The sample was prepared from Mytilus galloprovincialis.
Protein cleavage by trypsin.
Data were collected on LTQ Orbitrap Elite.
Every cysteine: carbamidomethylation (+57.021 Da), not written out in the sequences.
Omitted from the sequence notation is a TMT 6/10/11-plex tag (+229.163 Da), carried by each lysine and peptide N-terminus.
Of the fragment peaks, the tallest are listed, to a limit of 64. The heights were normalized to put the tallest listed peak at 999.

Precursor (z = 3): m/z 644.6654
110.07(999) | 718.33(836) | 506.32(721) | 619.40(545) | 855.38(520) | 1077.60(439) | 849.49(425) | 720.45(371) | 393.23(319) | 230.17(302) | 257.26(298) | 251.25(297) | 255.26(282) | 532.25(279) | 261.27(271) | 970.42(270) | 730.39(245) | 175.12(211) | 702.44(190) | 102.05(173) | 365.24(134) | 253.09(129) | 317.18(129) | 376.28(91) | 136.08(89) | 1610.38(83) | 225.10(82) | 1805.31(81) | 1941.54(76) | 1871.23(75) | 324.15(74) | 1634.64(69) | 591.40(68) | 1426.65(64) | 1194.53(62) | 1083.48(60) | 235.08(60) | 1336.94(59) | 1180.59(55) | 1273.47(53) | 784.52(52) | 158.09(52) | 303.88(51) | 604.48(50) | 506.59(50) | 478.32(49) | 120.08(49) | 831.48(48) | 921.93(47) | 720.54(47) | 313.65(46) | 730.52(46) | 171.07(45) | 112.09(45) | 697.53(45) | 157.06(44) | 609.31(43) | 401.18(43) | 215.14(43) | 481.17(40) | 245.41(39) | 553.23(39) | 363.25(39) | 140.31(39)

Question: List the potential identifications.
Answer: YLLTEIDHWNNER
Confidence: very strong
Not ruled out: -

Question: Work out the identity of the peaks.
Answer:
- imm(E), 102.05
- imm(H), 110.07
- imm(R-17), 112.09
- imm(Y), 136.08
- y1-17, 158.09
- y1, 175.12
- int(LT), 215.14
- int(DH-28), 225.10
- intact tag, 230.17
- int(DH), 253.09
- int(HW), 324.15
- a1, 365.24
- b1, 393.23
- y3-17, 401.18
- a2, 478.32
- b2, 506.32
- y4, 532.25
- a3, 591.40
- b3, 619.40
- b4-18, 702.44
- y5, 718.33
- b4, 720.45
- b5-18, 831.48
- b5, 849.49
- y6, 855.38
- y7, 970.42
- b7, 1077.60
- y9-18, 1194.53

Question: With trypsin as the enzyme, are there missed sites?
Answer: No.

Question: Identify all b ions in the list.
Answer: b1, b2, b3, b4, b5 and b7.

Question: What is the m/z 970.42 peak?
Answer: m/z 970.42 corresponds to y7, i.e. the last 7 residues (DHWNNER), charge 1+.